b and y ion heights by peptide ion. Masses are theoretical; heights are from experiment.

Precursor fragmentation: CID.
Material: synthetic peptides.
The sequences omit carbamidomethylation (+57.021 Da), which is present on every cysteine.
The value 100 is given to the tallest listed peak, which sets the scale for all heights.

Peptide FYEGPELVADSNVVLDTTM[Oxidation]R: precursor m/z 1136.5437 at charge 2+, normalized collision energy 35
423.202 / 2 y3
497.203 / 2 b4
524.250 / 17 y4
576.290 / 5 y10(2+)
594.256 / 2 b5
639.277 / 24 y5
669.322 / 2 y12(2+)
718.856 / 1 y13(2+)
723.298 / 8 b6
752.361 / 44 y6
836.383 / 15 b7
839.919 / 3 y15(2+)
851.429 / 44 y7
888.446 / 9 y16(2+)
916.957 / 19 y17(2+)
935.451 / 31 b8
950.498 / 13 y8
981.478 / 18 y18(2+)
1006.488 / 16 b9
1063.010 / 3 y19(2+)
1064.541 / 12 y9
1121.515 / 10 b10
1151.573 / 18 y10
1208.547 / 6 b11
1266.599 / 36 y11
1322.590 / 6 b12
1337.637 / 100 y12
1421.658 / 22 b13
1436.705 / 51 y13
1520.727 / 19 b14
1549.789 / 11 y14
1633.811 / 15 b15
1678.832 / 2 y15
1748.838 / 9 b16
1775.884 / 4 y16
1832.906 / 6 y17
1849.885 / 4 b17
1950.933 / 2 b18

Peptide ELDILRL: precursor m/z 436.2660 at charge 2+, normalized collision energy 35
132.102 / 10 y1
243.134 / 8 b2
288.203 / 25 y2
315.203 / 5 y5(2+)
358.161 / 100 b3
370.719 / 20 b6(2+)
371.745 / 7 y6(2+)
401.287 / 81 y3
471.245 / 8 b4
514.371 / 5 y4
584.329 / 2 b5
629.398 / 10 y5
740.430 / 12 b6

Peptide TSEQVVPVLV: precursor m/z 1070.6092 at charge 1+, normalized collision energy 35
427.292 / 42 y4
446.188 / 2 b4
526.360 / 11 y5
545.257 / 8 b5
625.428 / 3 y6
644.325 / 100 b6
741.378 / 10 b7
753.487 / 2 y7
840.446 / 53 b8
882.529 / 3 y8
953.530 / 95 b9

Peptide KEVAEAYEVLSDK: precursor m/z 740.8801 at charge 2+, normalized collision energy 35
258.145 / 17 b2
262.140 / 14 y2
314.669 / 4 b6(2+)
345.687 / 1 y6(2+)
349.172 / 35 y3
357.213 / 21 b3
396.200 / 3 b7(2+)
427.219 / 4 y7(2+)
428.250 / 25 b4
460.722 / 6 b8(2+)
462.256 / 37 y4
510.256 / 7 b9(2+)
527.259 / 5 y9(2+)
557.293 / 33 b5
561.324 / 53 y5
562.777 / 10 y10(2+)
566.798 / 8 b10(2+)
610.314 / 12 b11(2+)
612.311 / 9 y11(2+)
628.330 / 49 b6
667.827 / 23 b12(2+)
676.833 / 13 y12(2+)
690.367 / 41 y6
791.393 / 18 b7
853.430 / 69 y7
920.436 / 32 b8
924.467 / 93 y8
1019.504 / 33 b9
1053.510 / 65 y9
1124.547 / 85 y10
1132.589 / 37 b10
1219.620 / 14 b11
1223.615 / 100 y11
1334.647 / 37 b12
1352.658 / 90 y12

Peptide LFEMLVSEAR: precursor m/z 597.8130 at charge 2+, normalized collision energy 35
175.119 / 2 y1
246.156 / 20 y2
261.160 / 27 b2
337.695 / 3 y6(2+)
375.199 / 40 y3
390.202 / 21 b3
462.231 / 100 y4
467.737 / 81 y8(2+)
521.243 / 19 b4
541.271 / 14 y9(2+)
561.299 / 94 y5
634.327 / 47 b5
674.383 / 42 y6
733.395 / 76 b6
805.424 / 43 y7
820.427 / 27 b7
934.466 / 97 y8
949.470 / 12 b8
1020.507 / 7 b9
1081.535 / 3 y9

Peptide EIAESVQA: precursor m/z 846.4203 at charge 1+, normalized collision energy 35
243.134 / 1 b2
314.171 / 8 b3
404.214 / 8 y4
443.214 / 9 b4
530.246 / 17 b5
533.257 / 4 y5
604.294 / 20 y6
629.314 / 100 b6
757.373 / 61 b7

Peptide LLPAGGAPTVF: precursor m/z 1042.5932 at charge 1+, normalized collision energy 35
463.255 / 24 y4
509.308 / 1 b6
534.292 / 6 y5
580.345 / 30 b7
648.335 / 4 y7
677.398 / 1 b8
778.446 / 5 b9
816.425 / 100 y9
877.514 / 70 b10
929.509 / 1 y10

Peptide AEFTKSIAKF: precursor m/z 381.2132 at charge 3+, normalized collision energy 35
166.086 / 3 y1
183.113 / 2 y3(2+)
201.087 / 16 b2
283.171 / 1 y5(2+)
289.153 / 2 b5(2+)
365.218 / 6 y3
389.211 / 2 b7(2+)
397.742 / 4 y7(2+)
471.276 / 100 y8(2+)
488.777 / 5 b9(2+)
535.798 / 6 y9(2+)
565.334 / 1 y5

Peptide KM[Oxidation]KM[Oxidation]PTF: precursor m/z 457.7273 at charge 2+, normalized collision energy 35
166.086 / 8 y1
267.134 / 10 y2
276.138 / 16 b2
364.187 / 59 y3
375.188 / 100 b6(2+)
393.680 / 82 y6(2+)
404.233 / 24 b3
511.222 / 16 y4
551.268 / 22 b4
639.317 / 24 y5
749.368 / 2 b6
786.352 / 59 y6